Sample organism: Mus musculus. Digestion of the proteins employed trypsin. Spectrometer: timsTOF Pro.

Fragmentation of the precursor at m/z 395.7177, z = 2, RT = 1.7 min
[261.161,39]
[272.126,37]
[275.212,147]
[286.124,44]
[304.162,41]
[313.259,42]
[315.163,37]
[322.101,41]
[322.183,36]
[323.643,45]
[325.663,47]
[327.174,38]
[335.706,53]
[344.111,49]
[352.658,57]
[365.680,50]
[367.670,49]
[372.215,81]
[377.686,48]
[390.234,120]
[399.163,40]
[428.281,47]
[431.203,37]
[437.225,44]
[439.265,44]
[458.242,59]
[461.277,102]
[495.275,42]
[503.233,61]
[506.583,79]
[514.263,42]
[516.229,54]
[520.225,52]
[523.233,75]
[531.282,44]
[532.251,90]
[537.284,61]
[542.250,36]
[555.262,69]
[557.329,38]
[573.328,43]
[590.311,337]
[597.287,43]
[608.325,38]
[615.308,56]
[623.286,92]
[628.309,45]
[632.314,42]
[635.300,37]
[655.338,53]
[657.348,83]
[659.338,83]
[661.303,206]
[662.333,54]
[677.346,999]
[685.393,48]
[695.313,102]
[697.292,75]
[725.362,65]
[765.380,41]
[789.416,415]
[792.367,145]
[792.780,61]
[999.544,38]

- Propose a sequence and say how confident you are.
  LSEADKK - 0.98

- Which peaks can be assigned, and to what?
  {"y2": 275.212, "y3": 390.234, "y4": 461.277, "y5": 590.311, "y6": 677.346, "b5": 516.229, "y6-H2O": 659.338}

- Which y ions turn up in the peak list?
  y2, y3, y4, y5 and y6.

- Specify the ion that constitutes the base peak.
  m/z 677.346 is identified as y6, representing the last 6 residues (SEADKK), charge 1+.